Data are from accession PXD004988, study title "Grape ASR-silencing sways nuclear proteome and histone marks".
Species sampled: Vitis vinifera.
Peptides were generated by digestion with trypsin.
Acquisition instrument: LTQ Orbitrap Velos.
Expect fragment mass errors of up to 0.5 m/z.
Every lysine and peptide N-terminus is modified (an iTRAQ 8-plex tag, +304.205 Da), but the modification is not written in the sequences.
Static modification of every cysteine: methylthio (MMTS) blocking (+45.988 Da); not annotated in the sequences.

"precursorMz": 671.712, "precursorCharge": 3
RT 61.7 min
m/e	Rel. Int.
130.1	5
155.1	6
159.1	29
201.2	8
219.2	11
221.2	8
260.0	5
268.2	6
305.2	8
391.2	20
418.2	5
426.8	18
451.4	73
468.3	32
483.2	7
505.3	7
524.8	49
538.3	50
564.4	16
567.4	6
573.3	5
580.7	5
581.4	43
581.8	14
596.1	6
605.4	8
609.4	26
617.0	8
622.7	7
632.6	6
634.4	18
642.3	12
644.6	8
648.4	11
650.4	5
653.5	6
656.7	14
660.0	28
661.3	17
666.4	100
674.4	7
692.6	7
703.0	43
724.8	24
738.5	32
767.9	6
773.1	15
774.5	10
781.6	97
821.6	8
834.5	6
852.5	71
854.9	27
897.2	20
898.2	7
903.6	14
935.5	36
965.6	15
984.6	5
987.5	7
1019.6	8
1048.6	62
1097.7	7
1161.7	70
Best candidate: SIEM[+15.9949]PGLLWGASK [0.99]
PTMs: oxidation on M4 | Intensity explained: 72% | Cleavages seen: 10 of 12 | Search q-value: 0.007 | Protein: Translation elongation factor EF1B beta/delta subunit guanine nucleotide exchange domain-containing protein (VitviT2T_008774, A0ABY9C2U5) | Organism: Vitis vinifera | Observed mass: 2012.114 Da
Peak assignments: 159.1 = immonium W, 305.2 = y3^2, 391.2 = b4^2, 426.8 = y5^2, 451.4 = y1, 468.3 = b6^2, 483.2 = y6^2, 505.3 = b2, 524.8 = b7^2, 538.3 = y2, 581.4 = b8^2, 609.4 = y3, 617.0 = y9^2, 634.4 = b3, 648.4 = y4-H2O, 666.4 = y4, 674.4 = b9^2, 703.0 = b10^2, 738.5 = b11^2, 773.1 = b12-H2O^2, 781.6 = b4, 834.5 = y5-H2O, 852.5 = y5, 935.5 = b6, 965.6 = y6, 1048.6 = b7, 1161.7 = b8